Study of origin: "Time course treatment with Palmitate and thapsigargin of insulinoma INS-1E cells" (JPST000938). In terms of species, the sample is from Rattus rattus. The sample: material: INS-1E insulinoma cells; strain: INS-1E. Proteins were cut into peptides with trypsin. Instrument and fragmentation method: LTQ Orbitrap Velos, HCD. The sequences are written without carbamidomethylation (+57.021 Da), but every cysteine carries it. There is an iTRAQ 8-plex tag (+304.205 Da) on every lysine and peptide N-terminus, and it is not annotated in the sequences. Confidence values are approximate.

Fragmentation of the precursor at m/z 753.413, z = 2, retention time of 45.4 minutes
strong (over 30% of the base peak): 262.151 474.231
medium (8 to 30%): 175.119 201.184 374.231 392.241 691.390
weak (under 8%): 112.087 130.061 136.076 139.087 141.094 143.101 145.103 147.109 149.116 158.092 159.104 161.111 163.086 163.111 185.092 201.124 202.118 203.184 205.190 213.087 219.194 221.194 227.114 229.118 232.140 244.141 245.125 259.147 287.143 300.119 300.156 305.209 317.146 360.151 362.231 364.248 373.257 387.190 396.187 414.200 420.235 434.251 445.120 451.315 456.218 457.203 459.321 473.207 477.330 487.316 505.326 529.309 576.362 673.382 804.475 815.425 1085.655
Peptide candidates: {"SLADILDPDSR": 0.90}
Modifications: only the fixed ones
Chemical formula: C57[13C]7H108N17[15N]O23
Explained intensity: 70%
Backbone bonds with an ion: 8 of 10
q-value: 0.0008
Precursor neutral mass: 1504.811 Da
Stretches of unproven order: L6-D7, P8-D9
Assigned peaks: Imm-R-NH3 at 112.087, y1-NH3 at 158.092, y1 at 175.119, int. DP-CO at 185.092, int. DI-CO at 201.124, int. DP at 213.087, int. DI at 229.118, y2-H2O at 244.141, y2-NH3 at 245.125, y2 at 262.151, int. PDS at 300.119, int. LAD at 300.156, cleaved tag at 305.209, y3-NH3 at 360.151, a1 at 364.248, b1 at 392.241, y4-H2O at 456.218, y4-NH3 at 457.203, y4 at 474.231, a2 at 477.330, b2-H2O at 487.316, b2 at 505.326, b3 at 576.362, b4-H2O at 673.382, b4 at 691.390, b5 at 804.475, y7 at 815.425